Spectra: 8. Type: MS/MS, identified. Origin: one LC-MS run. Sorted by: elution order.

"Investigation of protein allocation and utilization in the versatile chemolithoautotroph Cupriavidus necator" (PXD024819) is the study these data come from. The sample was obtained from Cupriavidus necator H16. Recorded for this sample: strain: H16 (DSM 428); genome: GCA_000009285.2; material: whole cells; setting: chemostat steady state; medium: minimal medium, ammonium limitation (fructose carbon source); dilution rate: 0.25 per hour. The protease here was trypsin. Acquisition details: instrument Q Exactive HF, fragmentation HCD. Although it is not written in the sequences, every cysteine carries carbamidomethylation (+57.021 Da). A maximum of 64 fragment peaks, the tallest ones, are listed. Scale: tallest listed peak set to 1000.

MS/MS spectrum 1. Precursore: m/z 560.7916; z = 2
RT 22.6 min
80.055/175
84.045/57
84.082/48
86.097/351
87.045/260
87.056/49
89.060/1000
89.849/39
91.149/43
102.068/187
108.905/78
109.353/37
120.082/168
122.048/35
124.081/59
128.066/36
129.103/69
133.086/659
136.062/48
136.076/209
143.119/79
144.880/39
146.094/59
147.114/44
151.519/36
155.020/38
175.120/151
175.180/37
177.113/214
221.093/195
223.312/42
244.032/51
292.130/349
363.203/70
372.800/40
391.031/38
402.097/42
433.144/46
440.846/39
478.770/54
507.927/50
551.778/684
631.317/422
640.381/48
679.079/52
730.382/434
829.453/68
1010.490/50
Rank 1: YGAVVGEQAAR (confidence 0.99)
PTMs: none
Error: +1.2 ppm
Organism: Cupriavidus necator
Ion assignments:
80.055/175 = unassigned
84.045/57 = immonium E-H2O
84.082/48 = unassigned
86.097/351 = unassigned
87.045/260 = unassigned
87.056/49 = unassigned
89.060/1000 = unassigned
89.849/39 = unassigned
91.149/43 = unassigned
102.068/187 = unassigned
108.905/78 = unassigned
109.353/37 = unassigned
120.082/168 = unassigned
122.048/35 = unassigned
124.081/59 = unassigned
128.066/36 = unassigned
129.103/69 = unassigned
133.086/659 = unassigned
136.062/48 = unassigned
136.076/209 = immonium Y
143.119/79 = unassigned
144.880/39 = unassigned
146.094/59 = unassigned
147.114/44 = unassigned
151.519/36 = unassigned
155.020/38 = unassigned
175.120/151 = y1
175.180/37 = unassigned
177.113/214 = unassigned
221.093/195 = b2
223.312/42 = unassigned
244.032/51 = unassigned
292.130/349 = b3
363.203/70 = unassigned
372.800/40 = unassigned
391.031/38 = unassigned
402.097/42 = unassigned
433.144/46 = unassigned
440.846/39 = unassigned
478.770/54 = unassigned
507.927/50 = unassigned
551.778/684 = unassigned
631.317/422 = y6
640.381/48 = unassigned
679.079/52 = unassigned
730.382/434 = y7
829.453/68 = y8
1010.490/50 = unassigned

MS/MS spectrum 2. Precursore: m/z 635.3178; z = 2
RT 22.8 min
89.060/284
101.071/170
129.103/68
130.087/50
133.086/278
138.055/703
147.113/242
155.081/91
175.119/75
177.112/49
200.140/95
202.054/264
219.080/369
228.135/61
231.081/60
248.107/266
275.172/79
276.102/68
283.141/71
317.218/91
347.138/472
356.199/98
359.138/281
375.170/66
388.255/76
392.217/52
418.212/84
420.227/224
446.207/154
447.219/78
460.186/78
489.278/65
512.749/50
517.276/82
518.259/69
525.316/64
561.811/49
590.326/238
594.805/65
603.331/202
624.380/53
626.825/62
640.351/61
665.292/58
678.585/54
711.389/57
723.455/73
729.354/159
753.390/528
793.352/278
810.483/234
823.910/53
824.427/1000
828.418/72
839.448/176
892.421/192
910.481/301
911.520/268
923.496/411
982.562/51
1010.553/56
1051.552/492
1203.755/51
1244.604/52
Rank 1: AM[+15.9949]QVAYTATAAR (confidence 0.99)
PTMs: oxidation on M2
Error: +2.1 ppm
Ion assignments:
89.060/284 = unassigned
101.071/170 = immonium Q
129.103/68 = unassigned
130.087/50 = unassigned
133.086/278 = unassigned
138.055/703 = unassigned
147.113/242 = unassigned
155.081/91 = b2-CH4SO
175.119/75 = y1
177.112/49 = unassigned
200.140/95 = unassigned
202.054/264 = unassigned
219.080/369 = b2
228.135/61 = unassigned
231.081/60 = unassigned
248.107/266 = unassigned
275.172/79 = unassigned
276.102/68 = unassigned
283.141/71 = b3-CH4SO
317.218/91 = unassigned
347.138/472 = b3
356.199/98 = unassigned
359.138/281 = unassigned
375.170/66 = int(M[+15.9949]QV)
388.255/76 = unassigned
392.217/52 = unassigned
418.212/84 = a4
420.227/224 = unassigned
446.207/154 = b4
447.219/78 = unassigned
460.186/78 = unassigned
489.278/65 = y5
512.749/50 = unassigned
517.276/82 = y10-H2O^2
518.259/69 = unassigned
525.316/64 = unassigned
561.811/49 = unassigned
590.326/238 = y6
594.805/65 = unassigned
603.331/202 = unassigned
624.380/53 = unassigned
626.825/62 = unassigned
640.351/61 = unassigned
665.292/58 = unassigned
678.585/54 = unassigned
711.389/57 = unassigned
723.455/73 = unassigned
729.354/159 = unassigned
753.390/528 = y7
793.352/278 = unassigned
810.483/234 = unassigned
823.910/53 = unassigned
824.427/1000 = y8
828.418/72 = unassigned
839.448/176 = unassigned
892.421/192 = unassigned
910.481/301 = unassigned
911.520/268 = unassigned
923.496/411 = y9
982.562/51 = unassigned
1010.553/56 = unassigned
1051.552/492 = y10
1203.755/51 = unassigned
1244.604/52 = unassigned

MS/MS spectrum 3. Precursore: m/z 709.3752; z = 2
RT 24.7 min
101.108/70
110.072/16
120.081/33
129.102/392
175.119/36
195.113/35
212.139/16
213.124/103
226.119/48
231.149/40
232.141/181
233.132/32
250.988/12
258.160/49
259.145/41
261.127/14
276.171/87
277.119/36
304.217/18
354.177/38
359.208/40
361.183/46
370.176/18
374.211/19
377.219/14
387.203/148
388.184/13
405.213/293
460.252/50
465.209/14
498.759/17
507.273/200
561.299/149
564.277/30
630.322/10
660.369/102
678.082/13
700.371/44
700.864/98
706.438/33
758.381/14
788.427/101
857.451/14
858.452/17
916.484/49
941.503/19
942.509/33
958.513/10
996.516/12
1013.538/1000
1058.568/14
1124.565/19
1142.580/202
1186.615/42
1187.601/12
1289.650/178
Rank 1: KFEPQQVTVEGR (confidence 0.99)
PTMs: none
Error: -0.2 ppm
Organism: Cupriavidus necator
Ion assignments:
101.108/70 = a1
110.072/16 = unassigned
120.081/33 = immonium F
129.102/392 = unassigned
175.119/36 = y1
195.113/35 = unassigned
212.139/16 = unassigned
213.124/103 = unassigned
226.119/48 = int(PQ)
231.149/40 = unassigned
232.141/181 = y2
233.132/32 = unassigned
250.988/12 = unassigned
258.160/49 = b2-H2O
259.145/41 = b2-NH3
261.127/14 = unassigned
276.171/87 = b2
277.119/36 = int(FE)
304.217/18 = unassigned
354.177/38 = int(PQQ)
359.208/40 = unassigned
361.183/46 = y3
370.176/18 = unassigned
374.211/19 = unassigned
377.219/14 = a3
387.203/148 = b3-H2O
388.184/13 = b3-NH3
405.213/293 = b3
460.252/50 = y4
465.209/14 = unassigned
498.759/17 = y9-NH3^2
507.273/200 = y9^2
561.299/149 = y5
564.277/30 = unassigned
630.322/10 = b5
660.369/102 = y6
678.082/13 = unassigned
700.371/44 = parent-H2O^2
700.864/98 = parent-NH3^2
706.438/33 = unassigned
758.381/14 = b6
788.427/101 = y7
857.451/14 = b7
858.452/17 = unassigned
916.484/49 = y8
941.503/19 = unassigned
942.509/33 = unassigned
958.513/10 = unassigned
996.516/12 = y9-NH3
1013.538/1000 = y9
1058.568/14 = unassigned
1124.565/19 = y10-H2O
1142.580/202 = y10
1186.615/42 = b10
1187.601/12 = unassigned
1289.650/178 = y11

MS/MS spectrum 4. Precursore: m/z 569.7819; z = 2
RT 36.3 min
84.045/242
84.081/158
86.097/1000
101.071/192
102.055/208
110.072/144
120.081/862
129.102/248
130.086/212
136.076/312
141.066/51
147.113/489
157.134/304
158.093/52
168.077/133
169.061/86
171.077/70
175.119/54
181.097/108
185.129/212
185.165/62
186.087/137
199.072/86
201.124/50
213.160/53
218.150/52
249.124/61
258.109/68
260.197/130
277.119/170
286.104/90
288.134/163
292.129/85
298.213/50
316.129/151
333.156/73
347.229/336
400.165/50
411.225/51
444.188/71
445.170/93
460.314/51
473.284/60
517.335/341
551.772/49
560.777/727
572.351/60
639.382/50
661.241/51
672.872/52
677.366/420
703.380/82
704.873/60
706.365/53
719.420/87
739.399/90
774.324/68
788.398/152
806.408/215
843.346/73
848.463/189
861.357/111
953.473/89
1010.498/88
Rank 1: QGFECGLSIK (confidence 0.99)
PTMs: only the fixed ones
Error: +0.4 ppm
Organism: Cupriavidus necator
Ion assignments:
84.045/242 = immonium E-H2O
84.081/158 = immonium K-NH3
86.097/1000 = immonium L/I
101.071/192 = a1
102.055/208 = immonium E
110.072/144 = unassigned
120.081/862 = immonium F
129.102/248 = y1-H2O
130.086/212 = y1-NH3
136.076/312 = unassigned
141.066/51 = unassigned
147.113/489 = y1
157.134/304 = unassigned
158.093/52 = a2
168.077/133 = b2-H2O
169.061/86 = b2-NH3
171.077/70 = unassigned
175.119/54 = unassigned
181.097/108 = unassigned
185.129/212 = unassigned
185.165/62 = unassigned
186.087/137 = b2
199.072/86 = unassigned
201.124/50 = int(LS)
213.160/53 = unassigned
218.150/52 = unassigned
249.124/61 = int(FE-CO)
258.109/68 = unassigned
260.197/130 = y2
277.119/170 = int(FE)
286.104/90 = unassigned
288.134/163 = unassigned
292.129/85 = unassigned
298.213/50 = unassigned
316.129/151 = b3-NH3
333.156/73 = b3
347.229/336 = y3
400.165/50 = unassigned
411.225/51 = unassigned
444.188/71 = b4-H2O
445.170/93 = b4-NH3
460.314/51 = y4
473.284/60 = unassigned
517.335/341 = y5
551.772/49 = unassigned
560.777/727 = parent-H2O^2
572.351/60 = unassigned
639.382/50 = unassigned
661.241/51 = b6-H2O
672.872/52 = unassigned
677.366/420 = y6
703.380/82 = unassigned
704.873/60 = unassigned
706.365/53 = unassigned
719.420/87 = unassigned
739.399/90 = unassigned
774.324/68 = b7-H2O
788.398/152 = y7-H2O
806.408/215 = y7
843.346/73 = unassigned
848.463/189 = unassigned
861.357/111 = b8-H2O
953.473/89 = y8
1010.498/88 = y9

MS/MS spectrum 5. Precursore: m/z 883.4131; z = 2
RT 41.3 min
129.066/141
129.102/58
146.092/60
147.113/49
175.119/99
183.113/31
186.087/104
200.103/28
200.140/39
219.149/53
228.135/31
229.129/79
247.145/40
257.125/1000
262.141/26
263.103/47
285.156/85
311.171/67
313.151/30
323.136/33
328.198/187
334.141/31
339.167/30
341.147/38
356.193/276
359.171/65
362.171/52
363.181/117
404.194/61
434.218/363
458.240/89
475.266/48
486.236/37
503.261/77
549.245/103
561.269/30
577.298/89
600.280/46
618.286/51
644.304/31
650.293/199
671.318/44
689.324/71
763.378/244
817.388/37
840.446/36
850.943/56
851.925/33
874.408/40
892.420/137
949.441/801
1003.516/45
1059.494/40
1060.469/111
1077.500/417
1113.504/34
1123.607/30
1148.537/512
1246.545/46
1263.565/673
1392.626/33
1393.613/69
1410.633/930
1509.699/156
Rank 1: AGQVFDAQGELTDAGMR (confidence 0.99)
PTMs: none
Error: +0.9 ppm
Organism: Cupriavidus necator
Ion assignments:
129.066/141 = b2
129.102/58 = unassigned
146.092/60 = unassigned
147.113/49 = unassigned
175.119/99 = y1
183.113/31 = unassigned
186.087/104 = int(GQ)
200.103/28 = int(AQ)
200.140/39 = int(QV-CO)
219.149/53 = int(VF-CO)
228.135/31 = int(QV)
229.129/79 = a3
247.145/40 = int(VF)
257.125/1000 = b3
262.141/26 = unassigned
263.103/47 = int(FD)
285.156/85 = int(GQV)
311.171/67 = unassigned
313.151/30 = unassigned
323.136/33 = unassigned
328.198/187 = a4
334.141/31 = int(FDA)
339.167/30 = b4-NH3
341.147/38 = unassigned
356.193/276 = b4
359.171/65 = unassigned
362.171/52 = int(VFD)
363.181/117 = y3
404.194/61 = unassigned
434.218/363 = y4
458.240/89 = unassigned
475.266/48 = a5
486.236/37 = b5-NH3
503.261/77 = b5
549.245/103 = y5
561.269/30 = unassigned
577.298/89 = unassigned
600.280/46 = b6-H2O
618.286/51 = b6
644.304/31 = unassigned
650.293/199 = y6
671.318/44 = b7-H2O
689.324/71 = b7
763.378/244 = y7
817.388/37 = b8
840.446/36 = unassigned
850.943/56 = unassigned
851.925/33 = unassigned
874.408/40 = b9
892.420/137 = y8
949.441/801 = y9
1003.516/45 = unassigned
1059.494/40 = y10-H2O
1060.469/111 = y10-NH3
1077.500/417 = y10
1113.504/34 = unassigned
1123.607/30 = unassigned
1148.537/512 = y11
1246.545/46 = y12-NH3
1263.565/673 = y12
1392.626/33 = y13-H2O
1393.613/69 = y13-NH3
1410.633/930 = y13
1509.699/156 = y14

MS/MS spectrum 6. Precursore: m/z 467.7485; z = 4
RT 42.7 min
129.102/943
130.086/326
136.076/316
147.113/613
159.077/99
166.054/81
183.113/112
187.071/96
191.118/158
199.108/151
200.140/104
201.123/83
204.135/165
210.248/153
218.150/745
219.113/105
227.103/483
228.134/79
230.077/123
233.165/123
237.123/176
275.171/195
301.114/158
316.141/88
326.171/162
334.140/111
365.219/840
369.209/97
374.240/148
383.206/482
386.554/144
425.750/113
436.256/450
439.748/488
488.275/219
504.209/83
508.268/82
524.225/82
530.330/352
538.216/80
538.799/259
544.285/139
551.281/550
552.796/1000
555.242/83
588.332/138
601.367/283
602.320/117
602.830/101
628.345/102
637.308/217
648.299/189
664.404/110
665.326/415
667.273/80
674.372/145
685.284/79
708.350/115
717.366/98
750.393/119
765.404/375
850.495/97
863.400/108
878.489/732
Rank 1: KIEWAHLPEVNDAFAK (confidence 0.99)
PTMs: none
Error: +1.1 ppm
Organism: Cupriavidus necator
Ion assignments:
129.102/943 = y1-H2O
130.086/326 = y1-NH3
136.076/316 = unassigned
147.113/613 = y1
159.077/99 = int(DA-CO)
166.054/81 = unassigned
183.113/112 = y3^2
187.071/96 = int(DA)
191.118/158 = int(AF-CO)
199.108/151 = int(PE-CO)
200.140/104 = y2-H2O
201.123/83 = y2-NH3
204.135/165 = unassigned
210.248/153 = unassigned
218.150/745 = y2
219.113/105 = int(AF)
227.103/483 = int(PE)
228.134/79 = unassigned
230.077/123 = int(ND)
233.165/123 = unassigned
237.123/176 = unassigned
275.171/195 = unassigned
301.114/158 = int(NDA)
316.141/88 = unassigned
326.171/162 = int(PEV)
334.140/111 = int(DAF)
365.219/840 = y3
369.209/97 = unassigned
374.240/148 = unassigned
383.206/482 = b6^2
386.554/144 = unassigned
425.750/113 = unassigned
436.256/450 = y4
439.748/488 = b7^2
488.275/219 = b8^2
504.209/83 = unassigned
508.268/82 = int(WAHL)
524.225/82 = int(EWAH)
530.330/352 = unassigned
538.216/80 = unassigned
538.799/259 = unassigned
544.285/139 = b9-NH3^2
551.281/550 = y5
552.796/1000 = b9^2
555.242/83 = int(PEVND)
588.332/138 = unassigned
601.367/283 = unassigned
602.320/117 = unassigned
602.830/101 = unassigned
628.345/102 = b5
637.308/217 = unassigned
648.299/189 = y6-NH3
664.404/110 = unassigned
665.326/415 = y6
667.273/80 = unassigned
674.372/145 = unassigned
685.284/79 = unassigned
708.350/115 = b12-NH3^2
717.366/98 = unassigned
750.393/119 = unassigned
765.404/375 = b6
850.495/97 = a7
863.400/108 = unassigned
878.489/732 = b7

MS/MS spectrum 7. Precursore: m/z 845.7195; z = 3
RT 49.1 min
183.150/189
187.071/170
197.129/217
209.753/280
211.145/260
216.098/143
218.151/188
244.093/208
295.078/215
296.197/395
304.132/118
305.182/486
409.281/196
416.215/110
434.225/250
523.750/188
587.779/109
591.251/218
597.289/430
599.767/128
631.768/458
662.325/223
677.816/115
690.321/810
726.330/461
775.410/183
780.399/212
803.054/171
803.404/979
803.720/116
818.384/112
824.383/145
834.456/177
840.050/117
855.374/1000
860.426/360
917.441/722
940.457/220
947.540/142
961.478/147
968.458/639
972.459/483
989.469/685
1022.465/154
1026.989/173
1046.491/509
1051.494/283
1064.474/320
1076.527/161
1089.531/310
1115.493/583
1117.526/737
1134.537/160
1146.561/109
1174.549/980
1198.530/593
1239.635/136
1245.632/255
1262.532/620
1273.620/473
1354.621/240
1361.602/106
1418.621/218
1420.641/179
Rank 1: DRDGFVLGEGAGVM[+15.9949]M[+15.9949]LEEYESAK (confidence 0.99)
PTMs: oxidation on M14 and oxidation on M15
Error: +2.4 ppm
Organism: Cupriavidus necator
Ion assignments:
183.150/189 = unassigned
187.071/170 = int(GE)
197.129/217 = unassigned
209.753/280 = unassigned
211.145/260 = unassigned
216.098/143 = unassigned
218.151/188 = y2
244.093/208 = int(GEG)
295.078/215 = int(M[+15.9949]M[+15.9949])
296.197/395 = unassigned
304.132/118 = int(GVM[+15.9949])
305.182/486 = y3
409.281/196 = unassigned
416.215/110 = y4-H2O
434.225/250 = y4
523.750/188 = b10^2
587.779/109 = b12^2
591.251/218 = b5
597.289/430 = y5
599.767/128 = y10-CH4SO^2
631.768/458 = y10^2
662.325/223 = a6
677.816/115 = unassigned
690.321/810 = b6
726.330/461 = y6
775.410/183 = a7
780.399/212 = unassigned
803.054/171 = unassigned
803.404/979 = b7
803.720/116 = unassigned
818.384/112 = unassigned
824.383/145 = parent-CH4SO^3
834.456/177 = unassigned
840.050/117 = parent-NH3^3
855.374/1000 = y7
860.426/360 = b8
917.441/722 = unassigned
940.457/220 = unassigned
947.540/142 = unassigned
961.478/147 = a9
968.458/639 = y8
972.459/483 = unassigned
989.469/685 = b9
1022.465/154 = unassigned
1026.989/173 = unassigned
1046.491/509 = b10
1051.494/283 = y9-CH4SO
1064.474/320 = unassigned
1076.527/161 = unassigned
1089.531/310 = a11
1115.493/583 = y9
1117.526/737 = b11
1134.537/160 = unassigned
1146.561/109 = a12
1174.549/980 = b12
1198.530/593 = y10-CH4SO
1239.635/136 = unassigned
1245.632/255 = unassigned
1262.532/620 = y10
1273.620/473 = b13
1354.621/240 = y12-CH4SO
1361.602/106 = y11
1418.621/218 = y12
1420.641/179 = b14

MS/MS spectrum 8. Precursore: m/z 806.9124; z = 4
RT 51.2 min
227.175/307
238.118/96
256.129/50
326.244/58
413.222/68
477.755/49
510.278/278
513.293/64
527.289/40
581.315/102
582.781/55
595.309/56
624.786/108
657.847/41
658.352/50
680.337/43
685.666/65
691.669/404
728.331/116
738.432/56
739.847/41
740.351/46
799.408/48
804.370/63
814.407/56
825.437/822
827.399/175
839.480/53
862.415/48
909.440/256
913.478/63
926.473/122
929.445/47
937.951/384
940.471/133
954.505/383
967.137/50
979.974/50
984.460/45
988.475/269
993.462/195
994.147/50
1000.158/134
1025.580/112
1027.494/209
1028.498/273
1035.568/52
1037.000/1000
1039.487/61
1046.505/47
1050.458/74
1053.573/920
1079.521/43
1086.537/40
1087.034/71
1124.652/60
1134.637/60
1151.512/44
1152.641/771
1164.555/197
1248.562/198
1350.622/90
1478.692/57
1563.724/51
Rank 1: LLVFAGHTDVVPTGPLEQWHSDPFAPTHR (confidence 0.99)
PTMs: none
Error: +0.1 ppm
Organism: Cupriavidus necator
Ion assignments:
227.175/307 = b2
238.118/96 = int(PTG-H2O)
256.129/50 = int(PTG)
326.244/58 = b3
413.222/68 = y3
477.755/49 = b9^2
510.278/278 = y4
513.293/64 = unassigned
527.289/40 = b10^2
581.315/102 = y5
582.781/55 = y10^2
595.309/56 = int(PTGPLE)
624.786/108 = unassigned
657.847/41 = unassigned
658.352/50 = unassigned
680.337/43 = unassigned
685.666/65 = unassigned
691.669/404 = y18^3
728.331/116 = unassigned
738.432/56 = b7
739.847/41 = y12^2
740.351/46 = y12^2 iso1
799.408/48 = unassigned
804.370/63 = y13^2
814.407/56 = unassigned
825.437/822 = y7
827.399/175 = unassigned
839.480/53 = b8
862.415/48 = unassigned
909.440/256 = y15^2
913.478/63 = unassigned
926.473/122 = unassigned
929.445/47 = y16-NH3^2
937.951/384 = y16^2
940.471/133 = y8
954.505/383 = b9
967.137/50 = y26^3
979.974/50 = unassigned
984.460/45 = unassigned
988.475/269 = y17^2
993.462/195 = unassigned
994.147/50 = unassigned
1000.158/134 = y27^3
1025.580/112 = a10
1027.494/209 = y9
1028.498/273 = unassigned
1035.568/52 = b10-H2O
1037.000/1000 = y18^2
1039.487/61 = unassigned
1046.505/47 = unassigned
1050.458/74 = unassigned
1053.573/920 = b10
1079.521/43 = unassigned
1086.537/40 = y19^2
1087.034/71 = y19^2 iso1
1124.652/60 = a11
1134.637/60 = b11-H2O
1151.512/44 = unassigned
1152.641/771 = b11
1164.555/197 = y10
1248.562/198 = unassigned
1350.622/90 = y11
1478.692/57 = y12
1563.724/51 = unassigned